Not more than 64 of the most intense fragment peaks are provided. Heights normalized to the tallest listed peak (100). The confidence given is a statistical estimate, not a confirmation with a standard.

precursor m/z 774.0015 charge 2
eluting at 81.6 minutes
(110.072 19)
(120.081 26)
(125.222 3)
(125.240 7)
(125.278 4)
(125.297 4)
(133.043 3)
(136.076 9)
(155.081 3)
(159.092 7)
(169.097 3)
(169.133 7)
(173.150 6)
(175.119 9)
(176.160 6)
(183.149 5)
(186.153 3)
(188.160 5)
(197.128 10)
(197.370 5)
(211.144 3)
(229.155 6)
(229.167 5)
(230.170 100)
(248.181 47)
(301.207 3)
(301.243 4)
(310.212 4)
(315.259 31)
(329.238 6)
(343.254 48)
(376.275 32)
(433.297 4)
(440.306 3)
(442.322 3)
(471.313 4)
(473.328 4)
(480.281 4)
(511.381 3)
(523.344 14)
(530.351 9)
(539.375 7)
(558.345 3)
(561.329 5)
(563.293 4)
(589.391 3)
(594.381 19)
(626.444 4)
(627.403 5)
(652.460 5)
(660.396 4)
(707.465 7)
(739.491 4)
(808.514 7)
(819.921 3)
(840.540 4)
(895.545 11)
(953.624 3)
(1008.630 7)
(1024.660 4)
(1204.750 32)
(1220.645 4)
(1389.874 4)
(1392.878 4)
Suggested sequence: (+229.16)-LPVLSTIAFK(+229.16)
Reliability: 99%
Other candidates: none
Molecular formula: C69[13C]8H129N13[15N]2O17
Cleavages seen: 9 of 9
Taxon: Gadus morhua
Stretches of unproven order: none
Assignments: intact tag 230.170; b1 343.254; y1 376.275; y9 1204.750; a1 315.259; immonium F 120.081; y3 594.381; y2 523.344; y6 895.545; int. PV 197.128; y7 1008.630; b3 539.375; int. PV-28 169.133; y4 707.465; y5 808.514; b4 652.460; int. PVL 310.212; b6 840.540; b5 739.491; b8 1024.660; a3 511.381; b2 440.306; b7 953.624

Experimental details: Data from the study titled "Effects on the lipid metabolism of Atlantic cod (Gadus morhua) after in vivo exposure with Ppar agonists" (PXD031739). Sample organism: Gadus morhua. Conditions of this sample: material: liver. Proteins were digested with trypsin. The measurements used Q Exactive as the mass spectrometer and HCD for fragmentation.